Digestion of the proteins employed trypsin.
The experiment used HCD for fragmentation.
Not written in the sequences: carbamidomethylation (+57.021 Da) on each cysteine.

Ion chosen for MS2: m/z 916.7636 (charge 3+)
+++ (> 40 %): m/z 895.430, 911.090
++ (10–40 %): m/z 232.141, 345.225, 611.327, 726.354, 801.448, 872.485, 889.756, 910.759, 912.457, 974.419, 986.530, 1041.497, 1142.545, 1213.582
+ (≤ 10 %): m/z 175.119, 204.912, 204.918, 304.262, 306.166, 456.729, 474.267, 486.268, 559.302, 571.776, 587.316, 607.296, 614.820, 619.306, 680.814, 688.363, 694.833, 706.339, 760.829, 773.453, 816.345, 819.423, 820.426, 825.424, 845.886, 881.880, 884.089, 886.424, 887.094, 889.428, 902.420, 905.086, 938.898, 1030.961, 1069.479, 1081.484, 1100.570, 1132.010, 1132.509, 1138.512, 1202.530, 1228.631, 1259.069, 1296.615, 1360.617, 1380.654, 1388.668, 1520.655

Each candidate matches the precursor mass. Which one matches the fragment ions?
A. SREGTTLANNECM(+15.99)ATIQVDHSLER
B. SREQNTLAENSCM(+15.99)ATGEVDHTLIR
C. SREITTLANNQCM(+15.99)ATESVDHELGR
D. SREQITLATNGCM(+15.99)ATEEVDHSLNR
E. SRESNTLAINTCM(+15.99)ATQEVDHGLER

The peptide is SREITTLANNQCM(+15.99)ATESVDHELGR (C).

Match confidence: confident
What each peak is: 175.119 = y(1); 232.141 = y(2); 306.166 = y(5)^2; 345.225 = y(3); 456.729 = y(8)^2; 474.267 = y(4); 486.268 = b(4); 571.776 = y(10)^2; 587.316 = b(5); 607.296 = y(11)^2; 611.327 = y(5); 614.820 = b(11)^2; 680.814 = y(12)^2; 688.363 = b(6); 694.833 = b(12)^2; 726.354 = y(6); 760.829 = y(13)^2; 773.453 = a(7); 801.448 = b(7); 816.345 = y(14)-NH3^2; 825.424 = y(7); 845.886 = b(15)-NH3^2; 872.485 = b(8); 881.880 = y(15)^2; 895.430 = y(8)-NH3; 910.759 = precursor-H2O^3; 911.090 = precursor-NH3^3; 912.457 = y(8); 938.898 = y(16)^2; 974.419 = y(17)^2; 986.530 = b(9); 1030.961 = y(18)^2; 1041.497 = y(9); 1069.479 = b(19)^2; 1081.484 = y(19)^2; 1100.570 = b(10); 1132.010 = y(20)^2; 1132.509 = y(20)^2+i; 1142.545 = y(10); 1202.530 = b(21)^2; 1213.582 = y(11); 1228.631 = b(11); 1259.069 = b(22)^2; 1296.615 = y(12)-CH4SO; 1360.617 = y(12); 1388.668 = b(12); 1520.655 = y(13)